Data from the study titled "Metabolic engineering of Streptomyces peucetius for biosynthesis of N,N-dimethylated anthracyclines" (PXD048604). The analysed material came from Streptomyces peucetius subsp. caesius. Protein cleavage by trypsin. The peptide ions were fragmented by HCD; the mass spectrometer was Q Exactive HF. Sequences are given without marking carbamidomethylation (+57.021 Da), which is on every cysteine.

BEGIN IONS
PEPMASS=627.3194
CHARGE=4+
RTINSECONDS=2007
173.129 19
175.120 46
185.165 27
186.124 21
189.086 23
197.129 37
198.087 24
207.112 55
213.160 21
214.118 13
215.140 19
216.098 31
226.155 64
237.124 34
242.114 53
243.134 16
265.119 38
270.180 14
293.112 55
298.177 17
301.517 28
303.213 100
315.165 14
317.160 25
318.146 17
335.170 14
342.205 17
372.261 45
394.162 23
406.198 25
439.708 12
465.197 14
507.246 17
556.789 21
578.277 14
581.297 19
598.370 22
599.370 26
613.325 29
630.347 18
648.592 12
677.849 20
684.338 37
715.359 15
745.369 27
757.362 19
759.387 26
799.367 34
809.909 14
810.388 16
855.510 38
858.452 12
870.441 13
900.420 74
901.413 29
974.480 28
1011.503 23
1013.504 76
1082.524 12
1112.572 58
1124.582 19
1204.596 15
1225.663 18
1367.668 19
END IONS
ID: GASFPVTVDHKYGSTTIDEEPKK - 90%
Mods: none | Formula: C111H172N28O38 | Mass error: +3.9 ppm | Explained intensity: 18% | Bonds covered: 10 of 22 | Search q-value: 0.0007 | Measured neutral mass: 2505.248 Da | Order not fixed by the main ion series: G1-S3, P5-V6, T7-H10, G13-T16, P21-K23
Fragment ions:
mz,ion
372.261,y3
684.338,y12++
216.098,b3
613.325,y5-NH3
974.480,y17++
745.369,y6
198.087,b3-H2O
1011.503,b10
1367.668,y12
630.347,y5
1204.596,y11
715.359,y19+++
858.452,y7